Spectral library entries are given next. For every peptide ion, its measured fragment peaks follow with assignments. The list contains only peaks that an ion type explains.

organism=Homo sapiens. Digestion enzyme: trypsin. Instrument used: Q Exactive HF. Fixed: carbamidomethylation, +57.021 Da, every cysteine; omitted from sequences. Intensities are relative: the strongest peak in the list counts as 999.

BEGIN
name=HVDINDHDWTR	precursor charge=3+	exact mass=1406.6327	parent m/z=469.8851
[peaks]
{175.119, 603} [y1]
{209.141, 999} [a2]
{237.134, 628} [b2]
{276.168, 200} [y2]
{334.149, 220} [b3-H2O]
{352.160, 167} [b3]
{357.672, 442} [y5++]
{415.181, 209} [y6++]
{462.246, 713} [y3]
{577.271, 755} [y4]
{714.326, 196} [y5]
{829.374, 200} [y6]
END
Certainty: 0.99

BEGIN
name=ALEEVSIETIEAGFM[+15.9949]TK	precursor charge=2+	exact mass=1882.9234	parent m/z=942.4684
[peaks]
{147.113, 441} [y1]
{157.134, 637} [a2]
{185.128, 999} [b2]
{314.170, 407} [b3]
{330.164, 275} [int. SIE]
{372.175, 339} [int. LEE]
{395.193, 342} [y3]
{443.210, 708} [b4]
{535.283, 388} [y5-CH4SO]
{542.276, 307} [b5]
{599.284, 396} [y5]
{606.321, 356} [y6-CH4SO]
{670.318, 503} [y6]
{799.370, 394} [y7]
{1013.508, 245} [y9]
{1078.539, 385} [y10-CH4SO]
{1142.539, 366} [y10]
{1342.664, 374} [b13]
END
Certainty: 0.99

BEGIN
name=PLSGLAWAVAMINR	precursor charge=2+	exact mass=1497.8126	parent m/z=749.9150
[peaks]
{159.092, 146} [Imm-W]
{175.118, 625} [y1]
{183.113, 302} [int. LS-H2O]
{183.149, 999} [a2]
{201.122, 590} [int. LS]
{211.144, 449} [b2]
{258.145, 184} [int. LSG]
{298.174, 165} [b3]
{355.201, 262} [b4]
{604.324, 191} [y5]
{703.390, 244} [y6]
{774.428, 585} [y7]
{960.514, 788} [y8]
{1031.551, 717} [y9]
{1144.615, 135} [y10]
{1201.651, 243} [y11]
{1288.699, 634} [y12]
END
Certainty: 0.99

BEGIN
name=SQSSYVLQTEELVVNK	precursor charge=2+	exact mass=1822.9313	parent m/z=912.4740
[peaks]
{147.112, 139} [y1]
{199.072, 155} [b2-NH3]
{216.097, 999} [b2]
{261.154, 513} [y2]
{285.118, 191} [b3-H2O]
{303.132, 261} [b3]
{360.225, 518} [y3]
{372.149, 245} [b4-H2O]
{459.289, 275} [y4]
{535.216, 203} [b5-H2O]
{572.385, 131} [y5]
{634.289, 114} [b6-H2O]
{701.407, 100} [y6]
{813.430, 166} [y7-NH3]
{830.456, 119} [y7]
{931.508, 343} [y8]
{1042.551, 188} [y9-NH3]
{1059.562, 247} [y9]
{1172.639, 514} [y10]
{1271.736, 204} [y11]
END
Certainty: 0.99